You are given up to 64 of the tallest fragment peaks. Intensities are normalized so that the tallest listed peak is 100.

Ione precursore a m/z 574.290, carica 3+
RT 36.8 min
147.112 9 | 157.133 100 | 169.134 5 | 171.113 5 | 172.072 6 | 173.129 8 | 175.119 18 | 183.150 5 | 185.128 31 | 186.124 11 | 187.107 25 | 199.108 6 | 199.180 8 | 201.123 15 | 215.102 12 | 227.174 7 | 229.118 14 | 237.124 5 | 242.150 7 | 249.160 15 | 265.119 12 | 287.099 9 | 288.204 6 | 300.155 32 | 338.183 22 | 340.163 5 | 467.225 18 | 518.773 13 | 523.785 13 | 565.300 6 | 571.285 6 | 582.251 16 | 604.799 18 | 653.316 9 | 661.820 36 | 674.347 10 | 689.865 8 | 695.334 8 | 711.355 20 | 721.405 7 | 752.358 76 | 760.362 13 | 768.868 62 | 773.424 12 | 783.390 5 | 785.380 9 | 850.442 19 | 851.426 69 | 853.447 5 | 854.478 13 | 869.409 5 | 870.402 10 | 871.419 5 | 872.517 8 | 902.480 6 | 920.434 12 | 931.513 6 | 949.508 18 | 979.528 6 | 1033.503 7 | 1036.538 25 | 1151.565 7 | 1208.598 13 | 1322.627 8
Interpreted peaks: 175.119 y1 | 338.183 y2 | 467.225 y3 | 582.251 y4 | 695.334 y5 | 752.358 y6 | 851.426 y7 | 979.528 y8 | 1036.538 y9 | 518.773 y9^2 | 1151.565 y10 | 1208.598 y11 | 604.799 y11^2 | 1322.627 y12 | 661.820 y12^2 | 711.355 y13^2 | 768.868 y14^2 | 185.128 b2 | 300.155 b3 | 760.362 y14-NH3^2 | 157.133 a2 | 171.113 GL internal | 172.072 NG internal | 186.124 GK internal | 187.107 DV-CO internal | 201.123 ID-CO internal | 215.102 DV internal | 229.118 ID internal | 287.099 NGD internal
Top candidate: AIDVNGDGKVGLDEYR
Confidence in the match: 99%
Competing matches: nothing close
Modified residues: none
Share of listed intensity explained: 70%
Order taken from the database: A1-I2

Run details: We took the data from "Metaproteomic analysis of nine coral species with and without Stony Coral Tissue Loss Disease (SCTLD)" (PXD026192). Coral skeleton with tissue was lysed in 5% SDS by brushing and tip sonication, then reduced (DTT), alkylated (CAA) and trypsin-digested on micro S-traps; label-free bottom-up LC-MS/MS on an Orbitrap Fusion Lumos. Sample details: organism: Pseudodiploria strigosa; material: coral nubbin (tissue with skeleton). Proteins were digested with trypsin. These spectra were measured on Orbitrap Fusion Lumos.